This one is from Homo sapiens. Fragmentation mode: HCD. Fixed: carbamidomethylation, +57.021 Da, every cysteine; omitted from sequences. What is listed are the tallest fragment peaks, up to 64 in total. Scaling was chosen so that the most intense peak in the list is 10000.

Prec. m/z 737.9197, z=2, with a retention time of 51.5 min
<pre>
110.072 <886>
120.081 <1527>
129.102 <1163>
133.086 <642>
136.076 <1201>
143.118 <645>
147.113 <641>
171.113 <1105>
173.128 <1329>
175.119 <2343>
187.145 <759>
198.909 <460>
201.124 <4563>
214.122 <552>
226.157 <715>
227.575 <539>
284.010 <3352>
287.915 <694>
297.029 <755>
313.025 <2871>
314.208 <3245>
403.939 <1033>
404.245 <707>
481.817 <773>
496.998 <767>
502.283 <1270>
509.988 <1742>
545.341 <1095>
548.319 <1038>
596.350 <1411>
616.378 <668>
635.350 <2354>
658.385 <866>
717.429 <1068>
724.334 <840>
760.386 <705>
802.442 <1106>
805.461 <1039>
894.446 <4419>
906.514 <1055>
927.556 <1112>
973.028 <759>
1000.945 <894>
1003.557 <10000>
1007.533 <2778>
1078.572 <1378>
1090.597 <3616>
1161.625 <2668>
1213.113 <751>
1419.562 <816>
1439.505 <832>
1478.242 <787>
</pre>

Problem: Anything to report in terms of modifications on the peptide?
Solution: None.

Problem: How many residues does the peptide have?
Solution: 14 residues long.

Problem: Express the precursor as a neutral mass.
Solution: 1473.825 Da = 2 × (m/z − 1.00728).

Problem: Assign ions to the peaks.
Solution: 175.119: y1 | 548.319: y4 | 635.350: y5 | 805.461: y7 | 906.514: y8 | 1003.557: y9 | 502.283: y9(2+) | 1090.597: y10 | 1161.625: y11 | 201.124: b2 | 314.208: b3 | 173.128: a2 | 143.118: internal GL-CO | 171.113: internal GL | 136.076: imm. Y

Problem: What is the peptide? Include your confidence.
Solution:
#1 SLLASPTGLSPYLR: 0.99

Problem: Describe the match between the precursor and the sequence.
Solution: The mass error is +3.9 ppm, as the calculated m/z is 737.9168.

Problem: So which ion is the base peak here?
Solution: The ion y9 accounts for m/z 1003.557: the last 9 residues (PTGLSPYLR), charge 1+.